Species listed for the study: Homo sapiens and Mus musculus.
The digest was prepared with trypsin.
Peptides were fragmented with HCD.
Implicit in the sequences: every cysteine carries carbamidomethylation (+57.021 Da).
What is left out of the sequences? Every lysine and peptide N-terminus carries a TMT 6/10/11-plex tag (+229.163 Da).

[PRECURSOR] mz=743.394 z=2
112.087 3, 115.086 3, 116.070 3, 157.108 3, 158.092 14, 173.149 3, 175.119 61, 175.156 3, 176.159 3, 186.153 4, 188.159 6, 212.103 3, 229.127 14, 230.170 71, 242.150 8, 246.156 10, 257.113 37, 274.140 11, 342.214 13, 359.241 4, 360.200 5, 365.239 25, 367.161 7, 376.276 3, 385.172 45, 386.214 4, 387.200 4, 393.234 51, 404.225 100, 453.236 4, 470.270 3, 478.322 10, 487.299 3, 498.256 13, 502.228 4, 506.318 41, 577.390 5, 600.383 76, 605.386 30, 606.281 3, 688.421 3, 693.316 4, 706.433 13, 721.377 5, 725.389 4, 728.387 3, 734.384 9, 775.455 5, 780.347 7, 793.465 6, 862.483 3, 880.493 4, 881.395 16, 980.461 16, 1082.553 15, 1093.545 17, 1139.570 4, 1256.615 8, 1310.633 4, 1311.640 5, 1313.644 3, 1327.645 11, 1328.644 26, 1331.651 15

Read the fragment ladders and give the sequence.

With a charge of 2+, the precursor at m/z 743.394 amounts to 1484.773 Da as a neutral molecule.

Reading from the C-terminal end, the y series starts at water plus a proton (19.018):
y1 175.119: +156.101 = R
y2 246.156: +71.037 = A
y4 404.225: +158.069 = a gap that may be A + S, or G + T (this step gives no order)
y6 606.281: +202.056 = a gap that may be D + S (this step gives no order)
y7 693.316: +87.035 = S
y8 780.347: +87.031 = S
y9 881.395: +101.048 = T
y10 980.461: +99.066 = V
y11 1093.545: +113.084 = L/I
Gap between the last y ion and the whole peptide (MH+): 392.24 = Y with the terminal +229.16

b series, N-terminal end first, starting from the mass of a proton (1.007):
b1 393.234: +392.227 = Y with the terminal +229.16
b2 506.318: +113.084 = L/I
b3 605.386: +99.068 = V
b4 706.433: +101.047 = T
b5 793.465: +87.032 = S
b6 880.493: +87.028 = S
b8 1082.553: +202.060 = a gap that may be A + M, or D + S (this step gives no order)
b9 1139.570: +57.017 = G
Gap from the last b ion to MH+ - H2O: 328.20 = a gap, not read here

Between the cleavages of b 1139.570 and y 246.156, by the precursor mass: 101.06 = T

Together the steps give YLVTSS[gap 202.060]GTAR, with each open stretch written as its mass. L is written for L/I.

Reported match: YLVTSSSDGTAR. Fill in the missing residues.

202.060 Da is SD, whose residues add up to 202.059.
Whole peptide: calculated 1484.767 Da, measured 1484.773.

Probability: 0.99
Peak annotations:
175.119 y(1)
246.156 y(2)
404.225 y(4)
606.281 y(6)
693.316 y(7)
780.347 y(8)
881.395 y(9)
980.461 y(10)
1093.545 y(11)
393.234 b(1)
506.318 b(2)
605.386 b(3)
706.433 b(4)
793.465 b(5)
880.493 b(6)
1082.553 b(8)
1139.570 b(9)
157.108 y(1)-H2O
158.092 y(1)-NH3
229.127 y(2)-NH3
386.214 y(4)-H2O
387.200 y(4)-NH3
502.228 y(5)-NH3
688.421 b(4)-H2O
775.455 b(5)-H2O
862.483 b(6)-H2O
365.239 a(1)
478.322 a(2)
577.390 a(3)
734.384 parent-H2O^2+
112.087 imm R-NH3
230.170 tag ion